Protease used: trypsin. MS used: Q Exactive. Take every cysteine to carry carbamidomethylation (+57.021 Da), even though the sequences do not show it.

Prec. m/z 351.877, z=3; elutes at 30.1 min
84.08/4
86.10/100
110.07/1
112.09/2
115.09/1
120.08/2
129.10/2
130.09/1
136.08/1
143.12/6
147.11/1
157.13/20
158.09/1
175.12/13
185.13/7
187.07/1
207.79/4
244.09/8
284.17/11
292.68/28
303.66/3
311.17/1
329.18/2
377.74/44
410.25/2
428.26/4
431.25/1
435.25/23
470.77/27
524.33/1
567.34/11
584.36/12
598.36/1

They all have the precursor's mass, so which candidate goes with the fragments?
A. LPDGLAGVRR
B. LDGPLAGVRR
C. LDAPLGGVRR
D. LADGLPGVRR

Choice D, LADGLPGVRR. Number of matched b and y ions: 2 for A, 2 for B, 3 for C and 7 for D.

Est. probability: 0.99
Identified fragments: imm. L/I at 86.10, imm. R-NH3 at 112.09, a2 at 157.13, y1-NH3 at 158.09, y1 at 175.12, b2 at 185.13, internal-AD at 187.07, internal-ADG at 244.09, y5-NH3 2+ at 284.17, y5 2+ at 292.68, y7 2+ at 377.74, internal-PGVR at 410.25, b9-H2O 2+ at 431.25, y8 2+ at 435.25, y9 2+ at 470.77, y5-NH3 at 567.34, y5 at 584.36